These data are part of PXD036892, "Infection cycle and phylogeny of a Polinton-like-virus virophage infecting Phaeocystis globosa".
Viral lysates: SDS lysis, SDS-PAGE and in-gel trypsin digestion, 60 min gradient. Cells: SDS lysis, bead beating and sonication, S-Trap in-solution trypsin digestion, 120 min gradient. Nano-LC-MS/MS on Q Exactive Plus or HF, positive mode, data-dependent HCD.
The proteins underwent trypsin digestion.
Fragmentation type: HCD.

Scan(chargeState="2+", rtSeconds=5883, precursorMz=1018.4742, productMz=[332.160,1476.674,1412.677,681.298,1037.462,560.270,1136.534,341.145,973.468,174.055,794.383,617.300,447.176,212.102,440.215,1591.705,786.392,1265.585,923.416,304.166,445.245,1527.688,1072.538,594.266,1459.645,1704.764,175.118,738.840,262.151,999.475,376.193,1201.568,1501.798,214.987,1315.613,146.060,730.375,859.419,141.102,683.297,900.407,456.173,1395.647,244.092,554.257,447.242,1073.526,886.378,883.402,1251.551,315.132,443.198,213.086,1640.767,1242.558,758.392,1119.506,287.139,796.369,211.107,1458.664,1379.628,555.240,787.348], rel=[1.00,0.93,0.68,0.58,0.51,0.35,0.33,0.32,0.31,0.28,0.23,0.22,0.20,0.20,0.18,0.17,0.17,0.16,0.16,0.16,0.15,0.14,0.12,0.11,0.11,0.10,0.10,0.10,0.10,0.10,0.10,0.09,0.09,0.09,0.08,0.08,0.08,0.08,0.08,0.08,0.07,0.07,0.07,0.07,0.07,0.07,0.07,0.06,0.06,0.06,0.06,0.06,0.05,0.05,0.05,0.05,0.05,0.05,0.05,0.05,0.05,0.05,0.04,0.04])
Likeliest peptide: IW[+31.9898]LDPNEVNEISM[+15.9949]ANSR
Assignment confidence: 90%
Elemental formula: C85H134N24O32S
Calculated monoisotopic mass: 2034.9317 Da
Precursor mass error: +1.1 ppm
Matched intensity: 78%
Backbone bonds with an ion: 14 of 16
Precursor neutral mass: 2034.934 Da
Fragment annotation: 332.16 is b2, 1476.67 is y13, 1412.68 is y13-CH4SO, 681.30 is y6, 1037.46 is y9, 560.27 is b4, 1136.53 is y10, 341.15 is internal-PNE, 973.47 is y9-CH4SO, 794.38 is y7, 617.30 is y6-CH4SO, 212.10 is internal-PN, 440.22 is internal-LDPN, 1591.71 is y14, 1265.59 is y11, 923.42 is y8, 304.17 is a2, 445.25 is b3, 1072.54 is y10-CH4SO, 594.27 is y5, 1459.65 is y13-NH3, 175.12 is y1, 738.84 is y13++, 262.15 is y2, 999.48 is b8, 376.19 is y3, 1315.61 is y12-CH4SO, 683.30 is internal-PNEVNE, 900.41 is b7, 456.17 is internal-DPNE, 244.09 is internal-NE, 554.26 is internal-PNEVN, 213.09 is internal-DP, 1242.56 is b10, 1119.51 is y10-NH3, 1458.66 is y13-H2O, 1379.63 is y12, 787.35 is y14-H2O++